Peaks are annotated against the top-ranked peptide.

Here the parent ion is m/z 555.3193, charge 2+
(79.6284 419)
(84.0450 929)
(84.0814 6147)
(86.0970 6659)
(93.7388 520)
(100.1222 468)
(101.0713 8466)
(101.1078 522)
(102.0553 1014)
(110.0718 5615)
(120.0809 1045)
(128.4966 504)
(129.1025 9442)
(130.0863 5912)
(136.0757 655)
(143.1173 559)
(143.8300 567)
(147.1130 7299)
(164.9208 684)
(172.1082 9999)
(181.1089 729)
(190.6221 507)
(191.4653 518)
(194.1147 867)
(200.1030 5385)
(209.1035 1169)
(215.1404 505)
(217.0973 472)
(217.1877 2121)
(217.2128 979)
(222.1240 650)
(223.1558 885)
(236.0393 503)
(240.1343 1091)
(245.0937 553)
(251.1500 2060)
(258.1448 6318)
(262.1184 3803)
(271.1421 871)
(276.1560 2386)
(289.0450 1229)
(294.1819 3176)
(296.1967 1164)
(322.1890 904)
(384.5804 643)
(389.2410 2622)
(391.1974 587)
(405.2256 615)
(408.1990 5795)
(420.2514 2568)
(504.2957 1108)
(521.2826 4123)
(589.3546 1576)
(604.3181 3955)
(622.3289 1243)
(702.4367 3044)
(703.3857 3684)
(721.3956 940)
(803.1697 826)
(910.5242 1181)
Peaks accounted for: y1 147.1130, y2 276.1560, y3 389.2410, y5 589.3546, y6 702.4367, y7^2 420.2514, y8 910.5242, b2 200.1030, b3 271.1421, b4 408.1990, b5 521.2826, b6 622.3289, b7 721.3956, y1-H2O 129.1025, y1-NH3 130.0863, y2-H2O 258.1448, b6-H2O 604.3181, b7-H2O 703.3857, a1 101.0713, a2 172.1082, internal-AH-CO 181.1089, internal-AH 209.1035, internal-LT 215.1404, internal-HL-CO 223.1558, internal-HL 251.1500, internal-AHL 322.1890, imm E-H2O 84.0450, imm K-NH3 84.0814, imm L/I 86.0970, imm K 101.1078, imm E 102.0553, imm H 110.0718
Assignment: (cam)-AAAHLTVIEK, probability 70%; else something else, probability 30%
Precursor neutral mass: 1108.624 Da

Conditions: The sample was prepared from Mus musculus. Sample details: strain: C57BL/6; material: knee joint cartilage; health: osteoarthritis (anterior cruciate ligament transection). For digestion, trypsin was used. Note that the instrument was Q Exactive HF.